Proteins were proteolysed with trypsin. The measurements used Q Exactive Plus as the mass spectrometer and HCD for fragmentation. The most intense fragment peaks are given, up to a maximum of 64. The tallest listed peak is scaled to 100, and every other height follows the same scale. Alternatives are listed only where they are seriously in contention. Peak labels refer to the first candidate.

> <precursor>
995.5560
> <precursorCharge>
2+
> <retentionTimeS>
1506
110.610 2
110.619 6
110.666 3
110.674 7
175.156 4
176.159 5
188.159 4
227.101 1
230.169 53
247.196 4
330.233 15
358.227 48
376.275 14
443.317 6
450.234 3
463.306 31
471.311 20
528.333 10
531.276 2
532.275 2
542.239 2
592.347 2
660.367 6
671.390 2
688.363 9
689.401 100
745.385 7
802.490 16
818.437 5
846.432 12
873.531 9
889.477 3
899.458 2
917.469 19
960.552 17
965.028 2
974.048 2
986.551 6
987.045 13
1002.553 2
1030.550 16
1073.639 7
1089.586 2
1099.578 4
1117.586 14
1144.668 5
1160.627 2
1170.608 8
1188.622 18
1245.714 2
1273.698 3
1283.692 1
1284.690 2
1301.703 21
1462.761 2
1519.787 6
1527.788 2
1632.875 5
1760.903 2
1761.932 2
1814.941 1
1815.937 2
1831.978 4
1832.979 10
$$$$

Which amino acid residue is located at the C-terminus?
K = lysine.

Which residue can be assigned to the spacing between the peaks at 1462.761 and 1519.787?
Difference 57.026, in line with glycine (G) (residue mass 57.021).

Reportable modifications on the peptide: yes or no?
Yes. To be listed: a TMT 6/10/11-plex tag on the N-terminus, carbamidomethylation on C4 and a TMT 6/10/11-plex tag on K15.

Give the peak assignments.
{"376.275": "y1", "463.306": "y2", "592.347": "y3", "689.401": "y4", "802.490": "y5", "960.552": "y7", "1073.639": "y8", "1144.668": "y9", "1245.714": "y10", "1462.761": "y12", "1519.787": "y13", "1632.875": "y14", "358.227": "b1", "471.311": "b2", "528.333": "b3", "688.363": "b4", "745.385": "b5", "846.432": "b6", "917.469": "b7", "1030.550": "b8", "1117.586": "b9", "1188.622": "b10", "1301.703": "b11", "1527.788": "b13", "671.390": "y4-H2O", "899.458": "b7-H2O", "1099.578": "b9-H2O", "1170.608": "b10-H2O", "1283.692": "b11-H2O", "330.233": "a1", "443.317": "a2", "660.367": "a4", "818.437": "a6", "889.477": "a7", "1002.553": "a8", "1089.586": "a9", "1160.627": "a10", "986.551": "prec-H2O^2", "987.045": "prec-NH3^2", "227.101": "internal PE", "230.169": "intact tag", "1284.690": "b11-H2O 13C"}

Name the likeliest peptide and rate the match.
[TMT6plex]-QLGC[Carbamidomethyl]GTALSALPESK[TMT6plex] - confident, 99%

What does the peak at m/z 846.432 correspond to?
For m/z 846.432, the assignment is b6: the first 6 residues (QLGCGT), charge 1+.

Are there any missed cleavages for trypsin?
None.

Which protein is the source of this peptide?
Soluble scavenger receptor cysteine-rich domain-containing protein SSC5D (PIT54, A0A8V0XEL0), residues 327 to 341 (not unique: other genes encoding it, 1).

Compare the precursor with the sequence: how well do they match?
Against the calculated m/z of 995.5558, the error is +0.2 ppm.